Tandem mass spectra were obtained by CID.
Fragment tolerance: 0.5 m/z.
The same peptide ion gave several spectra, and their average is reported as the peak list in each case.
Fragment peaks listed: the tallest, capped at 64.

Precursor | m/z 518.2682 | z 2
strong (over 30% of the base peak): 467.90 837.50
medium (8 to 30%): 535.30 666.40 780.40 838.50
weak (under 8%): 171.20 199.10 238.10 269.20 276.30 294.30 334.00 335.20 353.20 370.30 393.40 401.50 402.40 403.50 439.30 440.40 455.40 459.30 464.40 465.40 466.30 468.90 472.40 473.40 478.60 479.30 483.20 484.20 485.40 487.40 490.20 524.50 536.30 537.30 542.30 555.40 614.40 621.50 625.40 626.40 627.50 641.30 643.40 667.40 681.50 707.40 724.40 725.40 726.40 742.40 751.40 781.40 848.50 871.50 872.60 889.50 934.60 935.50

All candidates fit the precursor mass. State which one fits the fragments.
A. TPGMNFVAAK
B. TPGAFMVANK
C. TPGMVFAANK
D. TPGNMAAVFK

Candidate D. Totals of matched b and y ions: 7 for A, 6 for B, 7 for C and 15 for D.

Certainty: 0.99
Peak annotations: 171.20 a2, 199.10 b2, 238.10 b3-H2O, 276.30 y2-H2O, 294.30 y2, 370.30 b4, 393.40 y3, 464.40 y4, 465.40 y4+i, 467.90 y9^2, 483.20 b5-H2O, 535.30 y5, 536.30 y5+i, 555.40 b6-NH3, 625.40 b7-H2O, 666.40 y6, 667.40 y6+i, 724.40 b8-H2O, 725.40 b8-NH3, 726.40 b8-NH3+i, 742.40 b8, 780.40 y7, 781.40 y7+i, 837.50 y8, 838.50 y8+i, 871.50 b9-H2O, 934.60 y9, 935.50 y9+i